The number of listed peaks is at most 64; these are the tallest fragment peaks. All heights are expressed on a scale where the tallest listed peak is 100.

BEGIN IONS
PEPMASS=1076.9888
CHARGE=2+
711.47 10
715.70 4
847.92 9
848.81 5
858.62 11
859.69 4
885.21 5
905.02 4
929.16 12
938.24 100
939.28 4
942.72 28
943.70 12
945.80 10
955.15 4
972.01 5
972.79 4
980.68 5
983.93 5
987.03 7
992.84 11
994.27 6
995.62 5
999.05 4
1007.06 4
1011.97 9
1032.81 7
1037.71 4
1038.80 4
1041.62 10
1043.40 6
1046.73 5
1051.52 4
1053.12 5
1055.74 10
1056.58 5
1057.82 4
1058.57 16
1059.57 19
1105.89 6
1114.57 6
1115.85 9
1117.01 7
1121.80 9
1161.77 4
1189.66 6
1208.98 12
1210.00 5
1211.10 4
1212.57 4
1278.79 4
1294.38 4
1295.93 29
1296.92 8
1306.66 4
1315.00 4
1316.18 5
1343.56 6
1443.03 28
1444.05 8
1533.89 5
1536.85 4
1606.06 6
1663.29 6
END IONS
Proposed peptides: {"YDPDGYFSSEW(+3.99)SDAVLGIK": "85%"}
Modifications: oxidation to kynurenine on W11 | Formula: C98H137N21O34 | Error: -0.3 ppm | Explained intensity: 48% | Bonds covered: 8 of 18
Peak labels: 711.47 = b(6), 715.70 = y(7), 858.62 = b(7), 859.69 = b(7) M+1, 929.16 = y(17)-H2O 2+, 938.24 = y(17) 2+, 945.80 = b(8), 992.84 = y(9), 1032.81 = b(9), 1121.80 = y(10), 1161.77 = b(10), 1208.98 = y(11), 1210.00 = y(11) M+1, 1295.93 = y(12), 1296.92 = y(12) M+1, 1443.03 = y(13), 1444.05 = y(13) M+1, 1606.06 = y(14)

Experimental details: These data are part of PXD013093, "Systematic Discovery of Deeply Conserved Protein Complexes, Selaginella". The specimen is from Selaginella moellendorffii. Recorded for this sample: run type: fraction series; material: green tissue; extract: native protein extract, size exclusion chromatography; fraction: SEC fraction 30. Cleaved with trypsin. For these measurements the instrument was Orbitrap Fusion Lumos. Fragment m/z values are accurate only to about 0.5.